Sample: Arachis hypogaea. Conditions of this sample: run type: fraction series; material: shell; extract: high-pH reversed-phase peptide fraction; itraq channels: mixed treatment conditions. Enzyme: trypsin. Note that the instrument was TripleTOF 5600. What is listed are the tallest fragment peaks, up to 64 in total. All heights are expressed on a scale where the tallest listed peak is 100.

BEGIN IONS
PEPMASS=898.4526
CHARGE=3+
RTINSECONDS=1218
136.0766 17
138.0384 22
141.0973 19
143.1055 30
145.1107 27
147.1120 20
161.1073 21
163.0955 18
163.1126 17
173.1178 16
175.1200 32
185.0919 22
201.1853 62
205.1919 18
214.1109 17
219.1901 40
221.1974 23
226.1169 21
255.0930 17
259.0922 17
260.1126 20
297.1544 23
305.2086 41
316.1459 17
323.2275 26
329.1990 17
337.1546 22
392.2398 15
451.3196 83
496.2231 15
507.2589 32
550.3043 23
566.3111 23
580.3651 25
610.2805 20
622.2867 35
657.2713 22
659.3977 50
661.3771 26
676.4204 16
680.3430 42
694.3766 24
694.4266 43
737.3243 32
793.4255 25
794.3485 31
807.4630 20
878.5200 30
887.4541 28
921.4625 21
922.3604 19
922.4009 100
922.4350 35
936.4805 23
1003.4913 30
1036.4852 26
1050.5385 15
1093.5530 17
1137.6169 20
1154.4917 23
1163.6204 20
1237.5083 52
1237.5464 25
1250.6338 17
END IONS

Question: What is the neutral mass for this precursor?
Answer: From (m/z − 1.00728) × 3 we get 2692.336 Da.

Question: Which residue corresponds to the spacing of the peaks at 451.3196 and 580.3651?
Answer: Difference 129.0455, in line with glutamate (E) (residue mass 129.0426).

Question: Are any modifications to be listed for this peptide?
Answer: Reportable modification: yes; an iTRAQ 8-plex tag on the N-terminus, deamidation on N3 and an iTRAQ 8-plex tag on K19.

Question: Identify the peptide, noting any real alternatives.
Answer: [iTRAQ8plex]-SDN[Deamidated]DGQMTTVTTMQAINEK[iTRAQ8plex] (95%)

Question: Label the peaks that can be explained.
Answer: 392.2398 = b_1, 451.3196 = y_1, 580.3651 = y_2, 622.2867 = b_3, 737.3243 = b_4, 794.3485 = b_5, 878.5200 = y_5, 922.4009 = b_6, 1137.6169 = y_7, 1154.4917 = b_8, 1237.5464 = b_9-H2O